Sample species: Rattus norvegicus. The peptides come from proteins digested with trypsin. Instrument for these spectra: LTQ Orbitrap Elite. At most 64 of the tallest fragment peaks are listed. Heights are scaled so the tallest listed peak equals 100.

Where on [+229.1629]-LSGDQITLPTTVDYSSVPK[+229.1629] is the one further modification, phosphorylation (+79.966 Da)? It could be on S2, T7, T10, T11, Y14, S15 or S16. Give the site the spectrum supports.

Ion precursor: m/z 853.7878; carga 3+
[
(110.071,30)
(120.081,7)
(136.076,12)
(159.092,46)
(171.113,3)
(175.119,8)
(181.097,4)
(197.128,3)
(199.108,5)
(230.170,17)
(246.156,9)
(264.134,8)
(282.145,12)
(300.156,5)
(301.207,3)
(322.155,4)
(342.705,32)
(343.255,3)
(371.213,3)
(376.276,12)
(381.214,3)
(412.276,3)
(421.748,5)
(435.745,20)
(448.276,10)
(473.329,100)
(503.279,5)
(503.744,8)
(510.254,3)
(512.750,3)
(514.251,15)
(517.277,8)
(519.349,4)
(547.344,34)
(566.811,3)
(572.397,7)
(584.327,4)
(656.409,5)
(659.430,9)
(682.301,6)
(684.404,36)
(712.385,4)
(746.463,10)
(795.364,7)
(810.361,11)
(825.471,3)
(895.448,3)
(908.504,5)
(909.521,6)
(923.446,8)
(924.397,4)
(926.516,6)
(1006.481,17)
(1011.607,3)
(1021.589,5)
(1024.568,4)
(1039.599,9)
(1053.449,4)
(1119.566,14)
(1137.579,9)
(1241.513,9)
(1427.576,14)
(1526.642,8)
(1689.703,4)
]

The peptide is [+229.1629]-LS[+79.9663]GDQITLPTTVDYSSVPK[+229.1629], with the modification on S2. The fragment evidence, b4 at 682.301, b5 at 810.361 and b6 at 923.446, agrees with S2 but not with T7. S2, not T10, is consistent with b5 at 810.361, b6 at 923.446 and b8 at 1137.579. Judged by b5 at 810.361, b6 at 923.446 and b8 at 1137.579, the fit is to S2 and not to T11.

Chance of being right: 99%
Labelled peaks: 136.076 is imm. Y; 230.170 is whole tag; 282.145 is int PTT-H2O; 300.156 is int PTT; 343.255 is b1; 376.276 is y1; 412.276 is b2-H3PO4; 473.329 is y2; 510.254 is b2; 514.251 is int PTTVD; 572.397 is y3; 584.327 is b4-H3PO4; 659.430 is y4; 682.301 is b4; 712.385 is b5-H3PO4; 746.463 is y5; 810.361 is b5; 825.471 is b6-H3PO4; 895.448 is a6; 909.521 is y6; 923.446 is b6; 926.516 is b7-H3PO4; 1006.481 is b7-H2O; 1039.599 is b8-H3PO4; 1119.566 is b8-H2O; 1137.579 is b8